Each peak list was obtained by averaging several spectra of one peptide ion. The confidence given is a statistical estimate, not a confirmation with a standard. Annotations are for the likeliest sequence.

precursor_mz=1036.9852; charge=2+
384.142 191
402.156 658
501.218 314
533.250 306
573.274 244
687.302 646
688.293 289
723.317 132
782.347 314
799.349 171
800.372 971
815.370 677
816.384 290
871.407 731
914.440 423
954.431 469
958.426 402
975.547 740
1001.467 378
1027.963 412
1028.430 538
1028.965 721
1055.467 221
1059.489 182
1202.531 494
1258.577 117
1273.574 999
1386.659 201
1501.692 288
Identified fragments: 1273.574 y12, 800.372 b9, 871.407 b10, 815.370 y6, 402.156 b5, 687.302 b8, 1202.531 y11, 954.431 b20²⁺, 914.440 y7, 1027.963 prec-H2O²⁺, 958.426 b11, 1001.467 y8, 782.347 b9-H2O, 501.218 b6, 816.384 y6+i, 1501.692 y14, 1386.659 b16, 384.142 b5-H2O, 1258.577 b15
Peptide: DTGGAVADLASGGSVQQHQQF
Confidence: 99%
PTMs: none | Monoisotopic mass: 2071.9559 Da | Matched intensity: 72% | Order taken from the database: D1-A5, Q17-Q20

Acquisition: The biological material was derived from Zea mays. Fragment ions were generated by CID.